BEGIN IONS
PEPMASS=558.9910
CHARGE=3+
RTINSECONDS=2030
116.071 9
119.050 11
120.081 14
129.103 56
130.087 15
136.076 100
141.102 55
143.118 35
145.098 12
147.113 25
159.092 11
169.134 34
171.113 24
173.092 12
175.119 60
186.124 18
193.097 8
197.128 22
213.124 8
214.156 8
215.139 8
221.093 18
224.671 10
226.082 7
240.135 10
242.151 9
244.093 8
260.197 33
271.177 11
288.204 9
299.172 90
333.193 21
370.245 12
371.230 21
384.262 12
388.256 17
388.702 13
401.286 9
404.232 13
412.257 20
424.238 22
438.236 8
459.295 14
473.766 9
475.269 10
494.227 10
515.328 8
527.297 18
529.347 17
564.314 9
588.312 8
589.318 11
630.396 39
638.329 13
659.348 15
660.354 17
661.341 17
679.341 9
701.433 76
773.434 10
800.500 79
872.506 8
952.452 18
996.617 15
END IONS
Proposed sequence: KSYK(+57.02)DPVVATQIIR (outside chance, 35%); or (+57.02)-KSYKDPVVATQIIR (outside chance, 30%); or K(+57.02)SYKDPVVATQIIR (outside chance, 15%)
The doubt is over which residue is modified.
Source protein: Lysyl oxidase family protein (OGH68_17655, A0ABY6IB94); Protein positions: 84-97; Observed mass: 1673.951 Da
Fragment assignments (first sequence): Y immonium (136.076); y1 (175.119); y2-NH3 (271.177); y2 (288.204); int(VVAT) (371.230); y3-NH3 (384.262); b6(2+) (388.702); y3 (401.286); b7(2+) (438.236); y4 (529.347); b4 (564.314); y5 (630.396); b5-H2O (661.341); b5 (679.341); y6 (701.433); y7 (800.500); y9 (996.617)

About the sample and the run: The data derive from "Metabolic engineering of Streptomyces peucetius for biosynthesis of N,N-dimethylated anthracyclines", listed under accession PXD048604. Sampled organism(s): Streptomyces peucetius subsp. caesius. For digestion, trypsin was used. For these measurements the instrument was Q Exactive HF and fragmentation was done by HCD.